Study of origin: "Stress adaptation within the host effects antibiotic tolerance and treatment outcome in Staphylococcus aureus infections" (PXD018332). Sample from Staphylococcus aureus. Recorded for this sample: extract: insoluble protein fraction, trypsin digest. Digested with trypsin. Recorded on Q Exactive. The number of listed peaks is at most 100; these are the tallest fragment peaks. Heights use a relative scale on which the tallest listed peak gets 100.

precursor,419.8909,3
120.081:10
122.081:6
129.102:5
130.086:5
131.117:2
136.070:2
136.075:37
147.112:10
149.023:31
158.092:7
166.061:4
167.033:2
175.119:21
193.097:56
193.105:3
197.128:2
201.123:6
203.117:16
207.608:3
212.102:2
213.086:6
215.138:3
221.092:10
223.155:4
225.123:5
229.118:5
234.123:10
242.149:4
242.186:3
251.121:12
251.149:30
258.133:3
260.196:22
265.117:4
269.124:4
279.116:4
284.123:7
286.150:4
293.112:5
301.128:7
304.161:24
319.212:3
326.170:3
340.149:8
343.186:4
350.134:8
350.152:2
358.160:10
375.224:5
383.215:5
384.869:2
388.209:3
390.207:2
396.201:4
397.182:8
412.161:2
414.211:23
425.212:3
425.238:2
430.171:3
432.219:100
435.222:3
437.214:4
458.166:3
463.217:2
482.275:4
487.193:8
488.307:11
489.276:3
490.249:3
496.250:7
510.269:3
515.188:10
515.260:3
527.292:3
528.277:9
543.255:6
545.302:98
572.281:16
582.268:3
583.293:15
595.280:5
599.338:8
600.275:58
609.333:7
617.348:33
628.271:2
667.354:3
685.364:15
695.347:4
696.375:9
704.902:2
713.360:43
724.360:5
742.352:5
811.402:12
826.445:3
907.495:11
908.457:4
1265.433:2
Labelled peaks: 175.119 y1 +R, 304.161 y2 +E, 432.219 y3 +Q, 545.302 y4 +L, 251.149 b2 +LH, 414.211 b3 +Y, 207.608 b3²⁺, 543.255 b4 +E, 600.275 b5 +G, 713.360 b6 +I, 826.445 b7 +L, 158.092 y1-NH3, 286.150 y2-H2O, 527.292 y4-H2O, 528.277 y4-NH3, 396.201 b3-H2O, 582.268 b5-H2O, 695.347 b6-H2O, 223.155 a2, 515.260 a4, 572.281 a5, 685.364 a6, 242.149 int(LQ), 265.117 int(YE-CO), 293.112 int(YE), 301.128 int(HY), 350.134 int(YEG), 412.161 int(HYE-H2O), 430.171 int(HYE), 463.217 int(YEGI), 487.193 int(HYEG), 136.075 imm. Y
Putative peptide: LHYEGILQER
Estimated probability: 99%
Molecular formula: C56H88N16O17
Calculated mass: 1256.6513 Da
Precursor error: -0.4 ppm
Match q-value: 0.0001
Species: Staphylococcus aureus
Order not shown by the fragments: L1-H2
Apparently also in the isolation window: LDLASYR (2+, m/z 419.23): 229.118 b2, 425.212 y3, 496.250 y4, 609.333 y5, 724.360 y6